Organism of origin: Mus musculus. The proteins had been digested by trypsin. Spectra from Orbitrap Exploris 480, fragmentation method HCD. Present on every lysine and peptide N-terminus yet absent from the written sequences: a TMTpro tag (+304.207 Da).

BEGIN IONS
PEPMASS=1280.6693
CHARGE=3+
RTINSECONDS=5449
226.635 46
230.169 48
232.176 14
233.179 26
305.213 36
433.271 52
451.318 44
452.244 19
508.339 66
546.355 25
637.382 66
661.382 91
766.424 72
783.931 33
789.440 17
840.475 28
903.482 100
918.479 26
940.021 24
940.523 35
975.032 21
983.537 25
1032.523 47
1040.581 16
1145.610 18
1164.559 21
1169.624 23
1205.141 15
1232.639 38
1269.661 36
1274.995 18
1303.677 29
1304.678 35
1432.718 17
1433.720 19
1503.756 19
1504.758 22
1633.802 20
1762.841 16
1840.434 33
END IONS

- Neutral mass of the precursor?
  Taking the proton mass 1.00728 off the m/z and then multiplying by 3 gives 3838.986 Da.

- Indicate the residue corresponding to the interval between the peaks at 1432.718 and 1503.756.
  The residue matching the gap of 71.038 is alanine (A), residue mass 71.037.

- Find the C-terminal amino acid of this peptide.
  Lysine, i.e. K.

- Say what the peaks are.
  - y1, 451.32
- y2, 508.34
- y3, 637.38
- y4, 766.42
- y5, 903.48
- y5^2+, 452.24
- y6, 1032.52
- y7, 1145.61
- y8, 1232.64
- y9, 1303.68
- y10, 1432.72
- y11, 1503.76
- b1, 433.27
- b2, 546.36
- b3, 661.38
- b4, 789.44
- b5, 918.48
- b8^2+, 783.93
- b9^2+, 840.48
- b11^2+, 940.02
- b12^2+, 983.54
- b18^2+, 1304.68
- b12-17^2+, 975.03
- precursor-17^3+, 1275.00
- tag ion, 305.21
- b11^2+ isotope, 940.52
- y10 isotope, 1433.72
- y11 isotope, 1504.76

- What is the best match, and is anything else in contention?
  QIDQEKSELQASLEEAEASLEHEEGK - very high, 99%

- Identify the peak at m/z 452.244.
  That's y5^2+ at m/z 452.244, in other words the last 5 residues (HEEGK), charge 2+.

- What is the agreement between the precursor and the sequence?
  That is an error of -0.9 ppm, since the calculated m/z is 1280.6704.

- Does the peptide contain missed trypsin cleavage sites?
  Missed cleavages: 1; C-terminal to K6.

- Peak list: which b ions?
  b1, b2, b3, b4, b5, b8, b9, b11, b12 and b18.